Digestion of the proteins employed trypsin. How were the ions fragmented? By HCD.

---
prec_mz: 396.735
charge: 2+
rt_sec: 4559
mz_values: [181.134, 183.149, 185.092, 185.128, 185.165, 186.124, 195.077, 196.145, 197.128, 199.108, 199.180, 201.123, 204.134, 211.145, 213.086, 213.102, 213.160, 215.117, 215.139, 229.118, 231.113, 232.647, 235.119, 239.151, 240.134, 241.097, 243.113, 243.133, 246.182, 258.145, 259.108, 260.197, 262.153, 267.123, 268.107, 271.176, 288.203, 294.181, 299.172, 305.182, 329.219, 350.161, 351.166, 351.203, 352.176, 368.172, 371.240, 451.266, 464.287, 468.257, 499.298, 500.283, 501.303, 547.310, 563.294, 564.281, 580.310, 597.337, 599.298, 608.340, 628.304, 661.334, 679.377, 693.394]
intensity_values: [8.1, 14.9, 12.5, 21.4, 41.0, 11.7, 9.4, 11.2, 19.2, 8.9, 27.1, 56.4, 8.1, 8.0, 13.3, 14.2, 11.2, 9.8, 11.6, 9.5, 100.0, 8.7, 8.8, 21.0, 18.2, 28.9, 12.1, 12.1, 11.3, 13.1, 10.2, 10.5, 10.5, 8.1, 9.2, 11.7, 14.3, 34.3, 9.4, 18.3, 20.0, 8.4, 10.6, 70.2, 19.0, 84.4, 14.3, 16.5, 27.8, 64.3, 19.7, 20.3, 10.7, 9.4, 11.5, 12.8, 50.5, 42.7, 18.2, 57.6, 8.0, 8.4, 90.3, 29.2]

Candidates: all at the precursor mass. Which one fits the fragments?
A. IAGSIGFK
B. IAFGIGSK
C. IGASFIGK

Answer: A, IAGSIGFK. b and y ions matched to peaks: 7 for A, 3 for B and 4 for C.

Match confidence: confident
Marked peaks:
185.128  b2
232.647  y4²⁺
240.134  internal GSI-H2O
258.145  internal GSI
294.181  y2
351.203  y3
464.287  y4
608.340  y6
679.377  y7